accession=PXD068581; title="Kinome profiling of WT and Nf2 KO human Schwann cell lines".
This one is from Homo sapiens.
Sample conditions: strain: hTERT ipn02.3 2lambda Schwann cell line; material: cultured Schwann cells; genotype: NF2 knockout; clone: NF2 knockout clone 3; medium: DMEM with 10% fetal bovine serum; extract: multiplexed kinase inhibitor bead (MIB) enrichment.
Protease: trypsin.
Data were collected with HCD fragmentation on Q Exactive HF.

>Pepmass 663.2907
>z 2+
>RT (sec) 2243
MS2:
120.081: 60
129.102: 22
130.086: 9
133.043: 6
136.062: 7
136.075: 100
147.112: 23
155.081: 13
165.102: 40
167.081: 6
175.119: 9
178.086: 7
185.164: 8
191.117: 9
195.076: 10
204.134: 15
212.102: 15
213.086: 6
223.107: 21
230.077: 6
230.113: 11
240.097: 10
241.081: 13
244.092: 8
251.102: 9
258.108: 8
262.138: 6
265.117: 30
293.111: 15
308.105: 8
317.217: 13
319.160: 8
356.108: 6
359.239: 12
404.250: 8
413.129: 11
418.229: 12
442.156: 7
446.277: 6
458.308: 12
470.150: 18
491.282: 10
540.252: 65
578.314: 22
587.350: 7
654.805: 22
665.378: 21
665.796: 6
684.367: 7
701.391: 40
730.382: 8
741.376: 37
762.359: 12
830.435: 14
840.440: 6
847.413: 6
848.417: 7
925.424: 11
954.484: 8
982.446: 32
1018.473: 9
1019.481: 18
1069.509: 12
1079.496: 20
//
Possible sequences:
1. FC[+57.0215]GNSEADQLGK (80%)
2. none of these (20%)
Fragment annotation: imm(F) (120.081); y1 (147.112); y1-H2O (129.102); y2 (204.134); y3 (317.217); y1-NH3 (130.086); y10 (1018.473); b2 (308.105); imm(C(cam)) (133.043); y8 (847.413)